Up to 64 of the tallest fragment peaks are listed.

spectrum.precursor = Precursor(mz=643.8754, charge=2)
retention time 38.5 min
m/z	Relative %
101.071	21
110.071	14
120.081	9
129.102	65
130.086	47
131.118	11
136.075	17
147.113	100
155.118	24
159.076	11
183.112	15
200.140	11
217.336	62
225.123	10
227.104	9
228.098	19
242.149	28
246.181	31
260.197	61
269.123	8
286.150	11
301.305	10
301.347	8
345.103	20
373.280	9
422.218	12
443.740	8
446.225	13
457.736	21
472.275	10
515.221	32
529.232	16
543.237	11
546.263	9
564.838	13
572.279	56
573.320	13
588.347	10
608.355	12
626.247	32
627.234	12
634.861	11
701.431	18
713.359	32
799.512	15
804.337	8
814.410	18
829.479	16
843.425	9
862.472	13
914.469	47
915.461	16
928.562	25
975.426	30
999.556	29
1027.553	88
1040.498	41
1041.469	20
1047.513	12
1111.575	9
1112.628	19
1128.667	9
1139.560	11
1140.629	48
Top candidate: ASSIEARQAILK, firm, 99%
Modifications: none; Calculated monoisotopic mass: 1285.7354 Da; Matched intensity: 46%; Cleavages seen: 8 of 11; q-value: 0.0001; Protein match: Endoplasmic reticulum resident protein 29 (Erp29, P57759); Location: 173-184; Measured neutral mass: 1285.736 Da; Residues whose order the peaks leave open: S3-I4, A6-Q8
Peak annotations: y1 (147.113), y2 (260.197), y3 (373.280), y7 (799.512), y8 (928.562), y10 (1128.667), y10 2+ (564.838), y11 2+ (608.355), b2 (159.076), b8 (843.425), b8 2+ (422.218), b9 (914.469), b9 2+ (457.736), b10 (1027.553), b11 (1140.629), y1-H2O (129.102), y1-NH3 (130.086), b3-H2O (228.098), a10 (999.556), p-H2O 2+ (634.861), imm. Q (101.071)

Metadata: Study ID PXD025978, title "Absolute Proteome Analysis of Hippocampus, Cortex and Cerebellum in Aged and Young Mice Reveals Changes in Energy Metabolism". The origin of the sample is Mus musculus. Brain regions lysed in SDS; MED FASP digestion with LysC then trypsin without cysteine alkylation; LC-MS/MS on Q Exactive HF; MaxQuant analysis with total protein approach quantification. Sample conditions: strain: C57BL/10J; extract: SDS lysate, MED FASP LysC and trypsin digest. Protease for the digest: trypsin. Fragmentation: HCD; instrument: Q Exactive HF.